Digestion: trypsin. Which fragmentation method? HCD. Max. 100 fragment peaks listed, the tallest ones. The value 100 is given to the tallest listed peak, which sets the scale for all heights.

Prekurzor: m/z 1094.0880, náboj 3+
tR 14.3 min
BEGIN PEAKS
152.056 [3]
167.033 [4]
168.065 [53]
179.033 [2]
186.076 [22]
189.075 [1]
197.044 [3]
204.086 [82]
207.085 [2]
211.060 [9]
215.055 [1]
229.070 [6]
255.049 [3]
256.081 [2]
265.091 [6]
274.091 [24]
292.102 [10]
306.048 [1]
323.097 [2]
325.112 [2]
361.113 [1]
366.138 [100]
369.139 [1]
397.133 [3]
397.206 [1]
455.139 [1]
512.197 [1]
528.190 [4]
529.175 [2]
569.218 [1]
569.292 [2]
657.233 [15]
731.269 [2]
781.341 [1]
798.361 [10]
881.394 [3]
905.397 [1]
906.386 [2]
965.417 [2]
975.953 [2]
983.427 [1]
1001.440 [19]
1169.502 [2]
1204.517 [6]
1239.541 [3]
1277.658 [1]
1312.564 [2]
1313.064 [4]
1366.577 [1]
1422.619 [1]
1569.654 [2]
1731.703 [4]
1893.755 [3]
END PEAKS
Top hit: NDTASYK with an N-glycan of about 2482 Da, composition not settled
Probability: 90%
Could also be: n/a
Observed mass: 3279.242 Da
Fragment assignments: 168.065 (ox HexNAc-2H2O) | 186.076 (ox HexNAc-H2O) | 204.086 (ox HexNAc) | 274.091 (ox NeuAc-H2O) | 292.102 (ox NeuAc) | 366.138 (ox HexHexNAc) | 397.206 (y3) | 528.190 (ox Hex2HexNAc) | 569.292 (y5) | 657.233 (ox HexHexNAcNeuAc) | 798.361 (Y0) | 1001.440 (Y1) | 1204.517 (Y2) | 1366.577 (Y3)